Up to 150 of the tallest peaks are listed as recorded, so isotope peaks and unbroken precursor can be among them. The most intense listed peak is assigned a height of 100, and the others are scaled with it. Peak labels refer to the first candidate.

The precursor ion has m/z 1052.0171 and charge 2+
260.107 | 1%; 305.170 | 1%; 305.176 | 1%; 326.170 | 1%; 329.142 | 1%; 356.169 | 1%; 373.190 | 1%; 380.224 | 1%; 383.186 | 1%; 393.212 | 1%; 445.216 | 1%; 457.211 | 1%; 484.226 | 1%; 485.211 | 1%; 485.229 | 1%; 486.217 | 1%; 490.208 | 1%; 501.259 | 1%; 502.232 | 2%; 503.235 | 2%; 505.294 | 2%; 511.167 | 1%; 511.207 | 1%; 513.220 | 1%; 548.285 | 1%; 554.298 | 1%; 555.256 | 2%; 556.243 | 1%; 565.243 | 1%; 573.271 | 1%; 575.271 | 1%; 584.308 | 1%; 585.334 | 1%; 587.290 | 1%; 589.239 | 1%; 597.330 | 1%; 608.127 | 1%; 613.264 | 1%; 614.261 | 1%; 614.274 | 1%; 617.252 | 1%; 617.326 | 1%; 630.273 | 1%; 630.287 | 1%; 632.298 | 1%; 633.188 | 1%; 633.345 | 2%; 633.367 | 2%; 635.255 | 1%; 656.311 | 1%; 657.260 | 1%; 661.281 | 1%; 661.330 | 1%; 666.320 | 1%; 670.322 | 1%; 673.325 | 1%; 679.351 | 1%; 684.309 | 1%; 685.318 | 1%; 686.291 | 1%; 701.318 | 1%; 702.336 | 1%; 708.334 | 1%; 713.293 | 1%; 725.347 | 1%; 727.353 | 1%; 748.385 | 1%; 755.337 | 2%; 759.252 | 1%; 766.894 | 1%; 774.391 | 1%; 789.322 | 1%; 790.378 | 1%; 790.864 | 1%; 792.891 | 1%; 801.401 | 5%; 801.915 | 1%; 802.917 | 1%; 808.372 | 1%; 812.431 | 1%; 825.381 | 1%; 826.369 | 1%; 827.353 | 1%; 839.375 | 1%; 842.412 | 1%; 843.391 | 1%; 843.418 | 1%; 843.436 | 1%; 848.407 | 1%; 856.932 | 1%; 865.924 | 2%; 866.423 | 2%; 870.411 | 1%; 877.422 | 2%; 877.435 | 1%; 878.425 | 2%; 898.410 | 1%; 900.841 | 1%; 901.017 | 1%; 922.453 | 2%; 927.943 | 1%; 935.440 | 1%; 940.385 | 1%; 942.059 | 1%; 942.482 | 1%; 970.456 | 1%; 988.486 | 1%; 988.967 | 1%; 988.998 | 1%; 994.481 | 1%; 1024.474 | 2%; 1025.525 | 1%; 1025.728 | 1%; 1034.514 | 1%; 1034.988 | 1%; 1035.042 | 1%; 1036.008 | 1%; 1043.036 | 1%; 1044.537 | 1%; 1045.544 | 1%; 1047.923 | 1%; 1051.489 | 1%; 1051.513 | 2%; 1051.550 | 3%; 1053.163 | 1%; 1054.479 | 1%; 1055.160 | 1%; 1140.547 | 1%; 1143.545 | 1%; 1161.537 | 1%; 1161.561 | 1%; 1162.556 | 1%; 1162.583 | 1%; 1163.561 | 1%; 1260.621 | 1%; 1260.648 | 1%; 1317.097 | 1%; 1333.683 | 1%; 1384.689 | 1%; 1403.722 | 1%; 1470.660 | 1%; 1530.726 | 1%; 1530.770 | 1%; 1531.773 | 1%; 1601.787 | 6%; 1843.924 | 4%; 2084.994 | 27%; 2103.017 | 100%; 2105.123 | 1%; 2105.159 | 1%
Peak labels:
305.176,y3 +SAK
505.294,y5 +LS
633.367,y6 +Q
748.385,y7 +D
877.422,y8 +E
1024.474,y9 +F
1161.561,y10 +H
1260.621,y11 +V
666.320,y12(2+) +A
1530.770,y15 +GAA
1601.787,y16 +A
801.401,y16(2+)
865.924,y17(2+) +E
1843.924,y18 +I
922.453,y18(2+)
260.107,b2 +QM
373.190,b3 +I
502.232,b4 +E
573.271,b5 +A
630.287,b6 +G
701.318,b7 +A
843.391,b9 +AA
942.482,b10 +V
1470.660,b14
1143.545,y10-H2O
1384.689,y13-H2O
792.891,y16-NH3(2+)
356.169,b3-NH3
484.226,b4-H2O
485.211,b4-NH3
555.256,b5-H2O
556.243,b5-NH3
613.264,b6-NH3
684.309,b7-NH3
755.337,b8-NH3
825.381,b9-H2O
826.369,b9-NH3
790.864,b15-H2O(2+)
970.456,b19-NH3(2+)
2103.017,prec
486.217,internal EDQL
485.229,b4-H2O M+1
866.423,y17(2+) M+1
878.425,y8 M+1
1162.556,y10 M+1
1163.561,y10 M+2
1531.773,y15 M+1
Proposed peptides: {"QMIEAGAAAVHFEDQLSSAK": "99%"}
Mods: none; Molecular formula: C90H143N25O31S; Error: +4.5 ppm; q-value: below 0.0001; Stretches of unproven order: Q1-M2, L16-S17, S18-K20

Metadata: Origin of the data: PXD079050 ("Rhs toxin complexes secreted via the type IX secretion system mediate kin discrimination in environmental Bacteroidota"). The sample originates from Chryseobacterium nematophagum. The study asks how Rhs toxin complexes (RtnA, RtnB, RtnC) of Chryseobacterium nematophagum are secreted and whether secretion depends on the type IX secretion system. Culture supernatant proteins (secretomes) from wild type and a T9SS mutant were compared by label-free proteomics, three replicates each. Sample details: material: culture supernatant (secreted proteins); time: overnight culture; extract: TCA precipitation. The peptides come from proteins digested with trypsin. The instrument was timsTOF HT.